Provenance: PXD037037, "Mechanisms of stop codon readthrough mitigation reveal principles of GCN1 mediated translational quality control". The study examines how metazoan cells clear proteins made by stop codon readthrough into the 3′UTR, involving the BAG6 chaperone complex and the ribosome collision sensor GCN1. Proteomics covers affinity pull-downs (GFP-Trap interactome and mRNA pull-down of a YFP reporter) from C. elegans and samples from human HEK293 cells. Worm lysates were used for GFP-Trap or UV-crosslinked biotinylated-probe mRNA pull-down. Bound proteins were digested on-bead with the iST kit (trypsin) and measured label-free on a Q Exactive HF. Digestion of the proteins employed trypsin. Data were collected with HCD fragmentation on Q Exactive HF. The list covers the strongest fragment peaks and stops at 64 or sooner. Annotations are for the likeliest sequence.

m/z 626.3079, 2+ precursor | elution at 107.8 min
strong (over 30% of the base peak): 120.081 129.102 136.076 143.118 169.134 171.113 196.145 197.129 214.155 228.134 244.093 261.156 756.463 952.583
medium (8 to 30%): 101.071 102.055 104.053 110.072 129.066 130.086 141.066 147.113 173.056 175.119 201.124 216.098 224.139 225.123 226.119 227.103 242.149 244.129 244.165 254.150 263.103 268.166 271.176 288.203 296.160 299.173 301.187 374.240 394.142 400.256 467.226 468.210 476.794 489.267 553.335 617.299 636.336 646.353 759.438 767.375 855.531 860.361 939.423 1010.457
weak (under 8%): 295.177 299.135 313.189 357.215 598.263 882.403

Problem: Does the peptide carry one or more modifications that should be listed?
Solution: No modifications to list.

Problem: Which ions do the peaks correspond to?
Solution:
147.113,y1+
261.156,y2+
374.240,y3+
489.267,y4+
636.336,y5+
767.375,y6+
882.403,y7+
939.423,y8+
1010.457,y9+
242.149,b2+
313.189,b3+
129.102,y1-H2O+
130.086,y1-NH3+
244.129,y2-NH3+
357.215,y3-NH3+
224.139,b2-H2O+
225.123,b2-NH3+
295.177,b3-H2O+
296.160,b3-NH3+
467.226,b5-H2O+
468.210,b5-NH3+
598.263,b6-H2O+
860.361,b8-H2O+
101.071,a1+
214.155,a2+
617.299,p-H2O++
244.093,int AGD
394.142,int DMF
104.053,imm(M)
120.081,imm(F)

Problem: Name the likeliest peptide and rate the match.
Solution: {"QLAGDMFDLNK": 0.99}

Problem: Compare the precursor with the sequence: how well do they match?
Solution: Compared with the calculated m/z (626.3055), the error amounts to +3.8 ppm.

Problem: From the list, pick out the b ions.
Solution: b2 and b3.

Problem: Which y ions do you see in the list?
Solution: y1, y2, y3, y4, y5, y6, y7, y8 and y9.